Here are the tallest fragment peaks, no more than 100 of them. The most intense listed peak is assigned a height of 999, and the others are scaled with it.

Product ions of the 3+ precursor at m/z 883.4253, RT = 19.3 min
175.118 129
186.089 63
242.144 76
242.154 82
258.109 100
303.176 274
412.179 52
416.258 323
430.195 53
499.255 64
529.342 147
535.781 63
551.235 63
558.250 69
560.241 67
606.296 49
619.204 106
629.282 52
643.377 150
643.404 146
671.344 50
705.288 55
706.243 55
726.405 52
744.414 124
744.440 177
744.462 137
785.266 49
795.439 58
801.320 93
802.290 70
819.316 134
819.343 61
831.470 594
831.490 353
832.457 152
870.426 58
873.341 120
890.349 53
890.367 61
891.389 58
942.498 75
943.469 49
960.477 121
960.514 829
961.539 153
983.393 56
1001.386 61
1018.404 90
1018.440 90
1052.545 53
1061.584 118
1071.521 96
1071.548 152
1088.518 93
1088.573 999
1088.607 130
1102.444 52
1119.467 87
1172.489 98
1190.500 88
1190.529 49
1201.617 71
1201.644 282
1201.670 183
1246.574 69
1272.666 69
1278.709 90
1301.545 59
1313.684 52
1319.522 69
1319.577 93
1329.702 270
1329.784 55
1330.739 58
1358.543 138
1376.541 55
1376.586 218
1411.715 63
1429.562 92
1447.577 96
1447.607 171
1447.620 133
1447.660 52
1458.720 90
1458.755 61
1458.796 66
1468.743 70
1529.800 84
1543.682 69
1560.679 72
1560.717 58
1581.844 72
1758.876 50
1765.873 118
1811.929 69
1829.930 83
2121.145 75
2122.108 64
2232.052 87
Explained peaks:
ion	m/z
y1	175.118
b2	186.089
QE internal	258.109
y2	303.176
y3	416.258
QTAE internal	430.195
y4	529.342
y9-18(2+)	535.781
b6	619.204
y5	643.377
b7	706.243
y6	744.440
b8-18	801.320
b8-17	802.290
b8	819.343
y7	831.470
b9-17	873.341
b9	890.367
y8-18	942.498
y8-17	943.469
y8	960.514
b10-17	1001.386
b10	1018.440
y9-17	1071.548
y9	1088.573
b11-17	1102.444
b11	1119.467
b12-18	1172.489
b12	1190.500
y10	1201.644
y11	1272.666
b13-18	1301.545
b13	1319.577
y12	1329.702
b14-18	1358.543
b14	1376.586
b15	1447.607
y13	1458.755
y14	1529.800
b16-17	1543.682
b16	1560.679
y16	1758.876
y17-18	1811.929
y17	1829.930
Peptide call: NANDGM[Oxidation]SIAQTAEGALQESTNILQR (0.50) or NANDGM[Oxidation]SLAQTAEGALQESTNILQR (0.50)

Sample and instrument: The sample originates from Pseudomonas syringae. The sample: material: culture supernatant (secretome); medium: hrp-inducing minimal medium (HIM). Enzyme used for proteolysis: trypsin. Tandem mass spectra were obtained on TripleTOF 5600.